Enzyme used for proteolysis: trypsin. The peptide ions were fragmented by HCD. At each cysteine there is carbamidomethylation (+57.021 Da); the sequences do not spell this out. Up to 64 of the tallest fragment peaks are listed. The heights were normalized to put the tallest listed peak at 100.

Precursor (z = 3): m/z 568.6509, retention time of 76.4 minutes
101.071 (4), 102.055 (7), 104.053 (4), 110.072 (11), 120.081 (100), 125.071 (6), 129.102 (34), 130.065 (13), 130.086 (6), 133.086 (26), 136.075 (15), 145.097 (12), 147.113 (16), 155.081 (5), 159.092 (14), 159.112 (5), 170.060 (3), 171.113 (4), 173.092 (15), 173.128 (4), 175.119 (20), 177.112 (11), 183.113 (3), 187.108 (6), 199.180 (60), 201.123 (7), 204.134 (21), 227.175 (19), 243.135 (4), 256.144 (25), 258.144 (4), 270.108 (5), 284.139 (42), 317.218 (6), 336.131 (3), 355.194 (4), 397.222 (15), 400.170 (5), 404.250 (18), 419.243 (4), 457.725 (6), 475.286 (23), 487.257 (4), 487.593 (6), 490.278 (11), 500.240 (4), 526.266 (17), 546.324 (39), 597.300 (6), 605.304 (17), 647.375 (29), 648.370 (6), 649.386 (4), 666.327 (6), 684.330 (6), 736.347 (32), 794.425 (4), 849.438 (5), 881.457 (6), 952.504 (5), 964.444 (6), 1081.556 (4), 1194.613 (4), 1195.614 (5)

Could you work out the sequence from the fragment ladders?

The precursor's neutral mass is 1702.931 Da, given m/z 568.6509 and charge 3+.

y ions: C-terminus first, starting mass water plus a proton (19.018):
y1 147.113: +128.095 = K
y2 204.134: +57.021 = G
y3 317.218: +113.084 = L/I
y4 404.250: +87.032 = S
y5 475.286: +71.036 = A
y6 546.324: +71.038 = A
y7 647.375: +101.051 = T
y8 794.425: +147.050 = F
y9 881.457: +87.032 = S
y10 952.504: +71.047 = A
y11 1081.556: +129.052 = E
Taking the last y ion from MH+ leaves 622.38 = unidentified residues

Combined: [gap 622.38]EASFTAASLGK. These steps give only the mass of each gap. L = Leu or Ile.

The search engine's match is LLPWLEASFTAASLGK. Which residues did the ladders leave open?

LLPWL weighs 622.384, for the gap of 622.38.
Total: 1702.929 Da calculated, 1702.931 Da from the precursor.

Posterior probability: 99%
Assignments: 120.081: immonium F | 199.180: a(2) | 284.139: int PW | 546.324: y(6) | 129.102: y(1)-H2O | 647.375: y(7) | 256.144: int PW-CO | 475.286: y(5) | 204.134: y(2) | 227.175: b(2) | 404.250: y(4) | 526.266: int PWLE | 147.113: y(1) | 173.092: int TA | 397.222: int LPW | 159.092: immonium W | 145.097: int TA-CO | 201.123: int SL | 102.055: immonium E | 597.300: int PWLEA | 130.086: y(1)-NH3 | 684.330: int PWLEAS | 317.218: y(3) | 881.457: y(9) | 187.108: y(2)-NH3 | 159.112: y(3)++ | 952.504: y(10) | 155.081: int TA-H2O | 1081.556: y(11) | 173.128: int SL-CO | 258.144: int SLG | 794.425: y(8) | 171.113: int LG | 243.135: int LE | 183.113: int SL-H2O